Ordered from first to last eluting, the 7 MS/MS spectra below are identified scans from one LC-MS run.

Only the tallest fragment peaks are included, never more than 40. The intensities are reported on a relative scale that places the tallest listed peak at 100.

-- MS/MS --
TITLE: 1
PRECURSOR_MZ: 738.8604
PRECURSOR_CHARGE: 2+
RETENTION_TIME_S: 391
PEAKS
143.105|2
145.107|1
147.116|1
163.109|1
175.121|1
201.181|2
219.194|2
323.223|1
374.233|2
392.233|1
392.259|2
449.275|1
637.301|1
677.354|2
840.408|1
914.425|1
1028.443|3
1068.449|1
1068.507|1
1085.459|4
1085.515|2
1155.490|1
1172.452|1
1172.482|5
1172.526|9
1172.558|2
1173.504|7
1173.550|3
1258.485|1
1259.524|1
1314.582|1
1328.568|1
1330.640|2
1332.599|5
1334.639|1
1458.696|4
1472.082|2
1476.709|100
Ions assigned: [(175.121, "y1"), (637.301, "y7"), (914.425, "y10"), (1028.443, "y12"), (1085.459, "y13"), (449.275, "b2"), (677.354, "b6"), (840.408, "b7"), (1068.507, "b11"), (1068.449, "y13-NH3")]
First choice: (+304.21)-SGGGGGYGGGGFSR
Conf.: highly likely, 90%
Monoisotopic mass: 1475.7060 Da | Intensity explained: 9%

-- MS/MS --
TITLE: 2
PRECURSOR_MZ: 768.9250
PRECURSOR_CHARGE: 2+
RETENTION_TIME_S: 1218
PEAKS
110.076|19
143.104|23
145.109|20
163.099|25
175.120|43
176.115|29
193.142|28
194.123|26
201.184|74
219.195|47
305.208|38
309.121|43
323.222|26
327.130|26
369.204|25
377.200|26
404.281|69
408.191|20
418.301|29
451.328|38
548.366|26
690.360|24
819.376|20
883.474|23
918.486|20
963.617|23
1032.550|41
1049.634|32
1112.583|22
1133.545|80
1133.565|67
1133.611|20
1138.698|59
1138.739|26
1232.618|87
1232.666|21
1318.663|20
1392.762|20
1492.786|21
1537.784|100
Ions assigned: [(175.120, "y1"), (377.200, "y3"), (690.360, "y6"), (918.486, "y8"), (1133.565, "y10"), (404.281, "b1")]
First choice: (+304.21)-VTNVEAIEMAR
Conf.: almost certain, 99%
Monoisotopic mass: 1535.8284 Da | Intensity explained: 17%

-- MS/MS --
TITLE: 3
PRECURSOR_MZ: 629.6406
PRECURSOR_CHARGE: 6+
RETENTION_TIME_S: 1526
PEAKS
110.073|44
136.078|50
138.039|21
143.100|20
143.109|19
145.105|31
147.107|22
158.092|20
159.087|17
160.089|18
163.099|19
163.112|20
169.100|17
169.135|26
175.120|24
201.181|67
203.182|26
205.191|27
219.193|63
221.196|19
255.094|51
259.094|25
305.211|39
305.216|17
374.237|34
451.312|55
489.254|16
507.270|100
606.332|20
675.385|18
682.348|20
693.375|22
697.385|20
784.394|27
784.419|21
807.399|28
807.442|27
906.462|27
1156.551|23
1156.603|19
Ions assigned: [(175.120, "y1"), (697.385, "y6"), (784.394, "y7"), (1156.551, "y11"), (507.270, "b2"), (606.332, "b3"), (693.375, "b4"), (158.092, "y1-NH3"), (489.254, "b2-H2O"), (110.073, "imm. H"), (136.078, "imm. Y"), (305.211, "tag ion")]
First choice: (+304.21)-SDVSNVVNADEFEYK(+304.21)DPVDGSISSHQGIR
Conf.: highly likely, 90%
Monoisotopic mass: 3771.8801 Da | Intensity explained: 34% | Source protein: phosphoglucomutase (alpha-D-glucose-1,6-bisphosphate-dependent) (Ahy_A05g022320, A0A444Z2W0) | Protein positions: 483-511

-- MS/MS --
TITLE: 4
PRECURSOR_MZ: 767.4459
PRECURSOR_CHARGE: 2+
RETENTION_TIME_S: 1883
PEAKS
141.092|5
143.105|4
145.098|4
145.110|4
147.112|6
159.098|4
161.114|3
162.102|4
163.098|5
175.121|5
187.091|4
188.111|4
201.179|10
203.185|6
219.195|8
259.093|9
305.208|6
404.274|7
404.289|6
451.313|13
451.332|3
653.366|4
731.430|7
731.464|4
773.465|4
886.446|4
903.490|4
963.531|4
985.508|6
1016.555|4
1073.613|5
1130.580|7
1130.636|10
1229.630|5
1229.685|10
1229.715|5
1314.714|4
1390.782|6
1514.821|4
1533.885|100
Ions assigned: [(175.121, "y1"), (731.430, "y7"), (903.490, "y9"), (1016.555, "y10"), (1073.613, "y11"), (1130.636, "y12"), (404.274, "b1"), (886.446, "y9-NH3"), (1533.885, "precursor")]
First choice: (+304.21)-VGGLGDVVTGLSR
Conf.: highly likely, 90%
Monoisotopic mass: 1532.8829 Da | Intensity explained: 46% | Source protein: starch synthase (Ahy_A04g021214, A0A445DJP3) | Protein positions: 648-660

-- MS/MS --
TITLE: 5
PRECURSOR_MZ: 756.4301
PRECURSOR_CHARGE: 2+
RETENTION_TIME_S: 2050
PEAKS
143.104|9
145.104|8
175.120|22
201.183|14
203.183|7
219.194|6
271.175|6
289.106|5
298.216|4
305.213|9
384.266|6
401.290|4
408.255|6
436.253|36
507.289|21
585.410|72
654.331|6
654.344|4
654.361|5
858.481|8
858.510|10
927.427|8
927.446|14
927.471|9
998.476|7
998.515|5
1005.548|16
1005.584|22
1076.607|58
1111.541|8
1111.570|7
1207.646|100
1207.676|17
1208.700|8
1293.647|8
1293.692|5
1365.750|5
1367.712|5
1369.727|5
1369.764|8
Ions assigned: [(175.120, "y1"), (401.290, "y3"), (585.410, "y5"), (858.510, "y8"), (1005.584, "y9"), (1076.607, "y10"), (436.253, "b1"), (507.289, "b2"), (654.361, "b3"), (927.446, "b6"), (998.476, "b7"), (1111.570, "b8"), (271.175, "y2-NH3"), (384.266, "y3-NH3"), (408.255, "a1"), (305.213, "tag ion")]
First choice: (+304.21)-MAFTGDALLIR
Conf.: almost certain, 99%
Monoisotopic mass: 1510.8484 Da | Intensity explained: 52%

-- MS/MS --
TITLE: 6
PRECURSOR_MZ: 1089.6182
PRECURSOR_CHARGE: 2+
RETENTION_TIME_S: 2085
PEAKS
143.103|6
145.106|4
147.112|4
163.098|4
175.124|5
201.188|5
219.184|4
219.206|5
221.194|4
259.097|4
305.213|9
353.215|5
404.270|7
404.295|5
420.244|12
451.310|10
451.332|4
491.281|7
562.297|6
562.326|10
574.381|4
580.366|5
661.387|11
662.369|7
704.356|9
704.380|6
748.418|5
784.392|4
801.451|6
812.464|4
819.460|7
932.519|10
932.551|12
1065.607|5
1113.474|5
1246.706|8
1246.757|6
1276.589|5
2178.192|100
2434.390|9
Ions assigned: [(580.366, "y2"), (420.244, "b1"), (491.281, "b2"), (562.326, "b3"), (661.387, "b4"), (748.418, "b5"), (819.460, "b6"), (932.551, "b7"), (801.451, "b6-H2O"), (305.213, "tag ion")]
First choice: (+304.21)-DAAVSALPVDELIEK(+304.21)
Conf.: almost certain, 99%
Monoisotopic mass: 2177.2405 Da | Intensity explained: 24%

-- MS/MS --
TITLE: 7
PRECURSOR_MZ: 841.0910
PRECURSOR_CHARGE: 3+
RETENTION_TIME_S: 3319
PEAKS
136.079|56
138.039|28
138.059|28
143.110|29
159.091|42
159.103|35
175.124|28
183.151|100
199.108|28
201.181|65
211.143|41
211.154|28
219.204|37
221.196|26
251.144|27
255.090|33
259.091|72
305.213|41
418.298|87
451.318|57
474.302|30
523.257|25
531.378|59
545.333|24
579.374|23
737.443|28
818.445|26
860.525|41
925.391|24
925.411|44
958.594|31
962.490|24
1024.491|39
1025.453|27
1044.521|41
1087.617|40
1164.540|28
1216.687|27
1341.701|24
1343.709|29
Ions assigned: [(474.302, "y4"), (545.333, "y5"), (818.445, "y7"), (962.490, "y9"), (1164.540, "y11"), (925.411, "b6"), (1024.491, "b7"), (159.091, "imm. W")]
First choice: (+304.21)-GTDTMDVWFDSGSSWASVLR
Conf.: highly likely, 90%
Monoisotopic mass: 2520.1898 Da | Intensity explained: 17%

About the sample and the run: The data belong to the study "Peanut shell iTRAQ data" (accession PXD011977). Organism(s): Arachis hypogaea. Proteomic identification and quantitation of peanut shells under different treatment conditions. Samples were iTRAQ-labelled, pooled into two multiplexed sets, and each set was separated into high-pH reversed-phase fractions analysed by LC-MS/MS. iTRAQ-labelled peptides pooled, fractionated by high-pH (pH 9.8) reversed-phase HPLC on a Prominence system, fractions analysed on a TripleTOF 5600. The sample: run type: fraction series; material: shell; extract: high-pH reversed-phase peptide fraction; itraq channels: mixed treatment conditions. Enzyme used for proteolysis: trypsin. The mass spectrometer used for acquisition was TripleTOF 5600.